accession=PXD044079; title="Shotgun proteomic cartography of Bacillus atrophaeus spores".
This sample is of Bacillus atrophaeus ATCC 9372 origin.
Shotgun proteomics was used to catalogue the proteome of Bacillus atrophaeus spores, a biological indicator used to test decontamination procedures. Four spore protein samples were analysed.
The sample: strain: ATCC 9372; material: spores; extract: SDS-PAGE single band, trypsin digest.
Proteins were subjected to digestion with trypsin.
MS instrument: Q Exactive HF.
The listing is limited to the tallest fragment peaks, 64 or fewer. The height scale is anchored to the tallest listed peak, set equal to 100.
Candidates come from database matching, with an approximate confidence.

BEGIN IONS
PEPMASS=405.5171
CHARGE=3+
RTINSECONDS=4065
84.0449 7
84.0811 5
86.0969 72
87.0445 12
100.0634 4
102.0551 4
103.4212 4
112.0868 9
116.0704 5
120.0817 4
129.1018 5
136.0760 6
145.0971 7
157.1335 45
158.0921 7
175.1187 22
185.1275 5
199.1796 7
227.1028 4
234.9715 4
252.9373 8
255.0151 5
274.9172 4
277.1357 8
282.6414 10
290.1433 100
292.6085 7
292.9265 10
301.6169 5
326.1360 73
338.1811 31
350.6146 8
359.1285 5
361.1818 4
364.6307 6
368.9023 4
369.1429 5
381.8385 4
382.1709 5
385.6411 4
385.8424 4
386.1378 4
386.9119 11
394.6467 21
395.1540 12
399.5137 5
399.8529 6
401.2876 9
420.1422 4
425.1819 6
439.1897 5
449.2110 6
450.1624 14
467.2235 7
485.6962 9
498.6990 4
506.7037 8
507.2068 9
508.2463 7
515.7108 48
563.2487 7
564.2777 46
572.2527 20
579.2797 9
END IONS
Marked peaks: 84.0449 [E-H2O immonium] | 86.0969 [L/I immonium] | 102.0551 [E immonium] | 112.0868 [R-NH3 immonium] | 136.0760 [Y immonium] | 157.1335 [a2] | 158.0921 [y1-NH3] | 175.1187 [y1] | 185.1275 [b2] | 227.1028 [internal PE] | 282.6414 [y4²⁺] | 338.1811 [y2] | 350.6146 [y5-NH3²⁺] | 359.1285 [y5²⁺] | 381.8385 [y9³⁺] | 382.1709 [y9³⁺ isotope] | 385.6411 [y6-H2O²⁺] | 386.1378 [y6-NH3²⁺] | 394.6467 [y6²⁺] | 399.5137 [precursor-H2O³⁺] | 449.2110 [y3-H2O] | 450.1624 [y7-H2O²⁺] | 467.2235 [y3] | 506.7037 [y8-H2O²⁺] | 507.2068 [y8-H2O²⁺ isotope] | 515.7108 [y8²⁺] | 563.2487 [y9-H2O²⁺] | 564.2777 [y4] | 572.2527 [y9²⁺]
Putative IDs:
1. ALLEADPEYR and a calcium ion in place of two protons (+37.947 Da), position not fixed by the fragments - strong, 90%
Source protein: Small ribosomal subunit protein uS9 (rpsI, A0ABM5M3Q0) | Position in protein: 86-95 | Protein's organism: Bacillus atrophaeus